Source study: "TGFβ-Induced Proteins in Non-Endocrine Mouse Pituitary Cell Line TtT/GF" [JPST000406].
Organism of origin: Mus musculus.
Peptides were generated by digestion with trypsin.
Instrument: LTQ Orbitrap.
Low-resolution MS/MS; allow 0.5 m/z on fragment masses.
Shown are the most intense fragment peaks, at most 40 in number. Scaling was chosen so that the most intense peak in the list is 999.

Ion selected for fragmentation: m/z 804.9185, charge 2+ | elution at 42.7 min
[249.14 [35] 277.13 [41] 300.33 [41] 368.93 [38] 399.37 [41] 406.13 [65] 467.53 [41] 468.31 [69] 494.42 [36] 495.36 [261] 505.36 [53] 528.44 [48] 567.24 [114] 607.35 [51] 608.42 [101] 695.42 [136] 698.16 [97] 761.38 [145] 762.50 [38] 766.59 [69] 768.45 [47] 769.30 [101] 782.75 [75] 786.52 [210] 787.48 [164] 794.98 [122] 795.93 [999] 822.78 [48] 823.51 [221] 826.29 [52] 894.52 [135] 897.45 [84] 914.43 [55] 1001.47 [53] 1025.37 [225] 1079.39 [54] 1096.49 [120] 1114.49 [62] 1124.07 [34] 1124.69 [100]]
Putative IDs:
1) QQEVVMAGASLPASSK[Label:13C(6)], almost certain
Modified residues: a heavy SILAC label on K16; Chemical formula: C61[13C]6H115N19O24S; Theoretical neutral mass: 1607.8284 Da; Precursor mass error: -3.7 ppm; Matched intensity: 66%; Backbone bonds with an ion: 7 of 15; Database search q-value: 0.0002; Source protein: Golgi resident protein GCP60 (Acbd3, Q8BMP6); Residues whose order the peaks leave open: Q1-V4, V5-M6, P12-K16
Matched peaks:
468.31 → b4-NH3
495.36 → y5
567.24 → b5-NH3
608.42 → y6
695.42 → y7
766.59 → y8
768.45 → b7-H2O
769.30 → b7-NH3
786.52 → b7
795.93 → p-H2O 2+
823.51 → y9
894.52 → y10
897.45 → b9-NH3
914.43 → b9
1001.47 → b10
1096.49 → b11-H2O
1114.49 → b11
1124.69 → y12